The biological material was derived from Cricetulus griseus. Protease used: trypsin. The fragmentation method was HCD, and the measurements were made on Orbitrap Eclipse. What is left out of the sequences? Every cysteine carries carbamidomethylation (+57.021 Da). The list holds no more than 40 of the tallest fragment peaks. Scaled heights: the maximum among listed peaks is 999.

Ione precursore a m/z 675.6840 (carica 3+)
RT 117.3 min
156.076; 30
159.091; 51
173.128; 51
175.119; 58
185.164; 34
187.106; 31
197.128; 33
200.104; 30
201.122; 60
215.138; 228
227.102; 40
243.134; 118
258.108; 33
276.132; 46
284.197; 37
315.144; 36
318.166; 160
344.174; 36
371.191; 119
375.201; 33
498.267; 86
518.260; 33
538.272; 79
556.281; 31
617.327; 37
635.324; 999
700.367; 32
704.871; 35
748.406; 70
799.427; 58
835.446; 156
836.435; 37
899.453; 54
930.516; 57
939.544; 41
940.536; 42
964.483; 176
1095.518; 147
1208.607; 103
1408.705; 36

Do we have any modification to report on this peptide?
No, none to report.

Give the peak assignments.
y(1)+ at 156.076; y(4)+ at 538.272; y(5)+ at 635.324; y(5)++ at 318.166; y(6)+ at 748.406; y(7)+ at 835.446; y(8)+ at 964.483; y(9)+ at 1095.518; y(10)+ at 1208.607; y(12)++ at 704.871; b(2)+ at 243.134; b(3)+ at 371.191; b(4)+ at 518.260; b(5)+ at 617.327; b(8)+ at 930.516; b(7)-H2O+ at 799.427; a(2)+ at 215.138; internal-SI-CO at 173.128; internal-VS at 187.106; internal-SI at 201.122; internal-EQ at 258.108; internal-QF at 276.132; internal-QFV at 375.201

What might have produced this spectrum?
LEQFVSILMESIPPREH
Confidence in the match: 99%

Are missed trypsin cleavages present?
1, C-terminal to R15.